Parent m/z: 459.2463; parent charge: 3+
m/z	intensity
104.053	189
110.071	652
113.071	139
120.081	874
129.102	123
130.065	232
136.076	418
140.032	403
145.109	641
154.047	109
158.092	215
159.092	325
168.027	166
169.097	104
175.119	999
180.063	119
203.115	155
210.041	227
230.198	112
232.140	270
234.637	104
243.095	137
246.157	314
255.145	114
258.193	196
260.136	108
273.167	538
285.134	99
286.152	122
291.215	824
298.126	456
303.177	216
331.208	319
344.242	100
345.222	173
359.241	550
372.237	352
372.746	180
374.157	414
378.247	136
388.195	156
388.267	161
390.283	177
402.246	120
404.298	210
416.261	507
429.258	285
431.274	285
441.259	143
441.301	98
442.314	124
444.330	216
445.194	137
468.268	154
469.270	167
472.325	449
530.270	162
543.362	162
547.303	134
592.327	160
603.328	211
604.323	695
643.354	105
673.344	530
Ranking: {"[+144.1021]-QVWDVGMLQR": 0.99}
Mods: an iTRAQ 4-plex tag on the N-terminus
Precursor mass error: -2.1 ppm
Species: Mus musculus
Order not fixed by the main ion series: W3-D4
Annotated peaks:
  175.12 y1
  604.32 y5
  145.11 intact tag
  273.17 b1
  673.34 b4
  416.26 y3
  372.24 b2
  159.09 W immonium
  303.18 y2
  158.09 y1-NH3
  104.05 M immonium
  530.27 y4-NH3
  547.30 y4
  286.15 y2-NH3
  344.24 a2

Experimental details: The sample is from Mus musculus. Sample conditions: material: sperm; itraq mix: Cmtm4 knockout and wild type. Protein cleavage by trypsin. Analysis was carried out on Q Exactive.